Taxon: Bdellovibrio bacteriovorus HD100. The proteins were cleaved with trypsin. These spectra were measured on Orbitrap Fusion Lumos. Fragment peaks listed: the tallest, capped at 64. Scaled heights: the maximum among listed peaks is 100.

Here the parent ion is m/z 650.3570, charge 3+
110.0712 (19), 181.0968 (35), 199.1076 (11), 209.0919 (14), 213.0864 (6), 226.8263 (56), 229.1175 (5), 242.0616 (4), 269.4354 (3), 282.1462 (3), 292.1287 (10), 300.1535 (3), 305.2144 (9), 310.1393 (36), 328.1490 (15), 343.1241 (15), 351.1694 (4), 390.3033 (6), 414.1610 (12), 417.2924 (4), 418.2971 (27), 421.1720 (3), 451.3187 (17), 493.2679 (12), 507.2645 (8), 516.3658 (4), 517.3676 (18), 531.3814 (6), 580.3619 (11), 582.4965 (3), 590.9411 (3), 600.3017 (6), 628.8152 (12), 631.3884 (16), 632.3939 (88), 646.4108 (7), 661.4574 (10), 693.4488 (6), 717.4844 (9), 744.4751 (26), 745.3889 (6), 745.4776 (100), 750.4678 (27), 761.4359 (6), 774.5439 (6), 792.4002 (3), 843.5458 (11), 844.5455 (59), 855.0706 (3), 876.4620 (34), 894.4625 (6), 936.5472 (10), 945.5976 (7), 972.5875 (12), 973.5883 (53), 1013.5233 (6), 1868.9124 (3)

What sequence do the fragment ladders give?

In neutral form, the 3+ precursor at m/z 650.3570 has a mass of 1948.049 Da.

y series | from C-terminus | start H2O + H+ (19.018):
y1 451.3187: +432.3009 = K(+304.21)
y2 580.3619: +129.0432 = E
y3 693.4488: +113.0869 = L/I
y4 750.4678: +57.0190 = G
y5 936.5472: +186.0794 = W
MH+ exceeds the last y ion by 1012.51, corresponding to a gap of unknown composition

Reading from the N-terminal end, the b series starts at a proton (1.007):
b1 418.2971: +417.2898 = L/I with the terminal +304.21
b2 531.3814: +113.0843 = L/I
b3 646.4108: +115.0294 = D
b4 761.4359: +115.0251 = D
b5 876.4620: +115.0261 = D
b6 1013.5233: +137.0613 = H

Peptide: [+304.2071]-ILDDDHWGLEK[+304.2071] | calculated mass: 1948.055 Da. The ladders do not distinguish L from I.

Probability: 99%
What each peak is: y1 451.3187 | y2 580.3619 | y3 693.4488 | y4 750.4678 | y5 936.5472 | b1 418.2971 | b2 531.3814 | b3 646.4108 | b4 761.4359 | b5 876.4620 | b6 1013.5233 | b6++ 507.2645 | b7++ 600.3017 | b8++ 628.8152 | a1 390.3033 | internal GLE-H2O 282.1462 | internal GLE 300.1535 | immonium H 110.0712 | tag ion 305.2144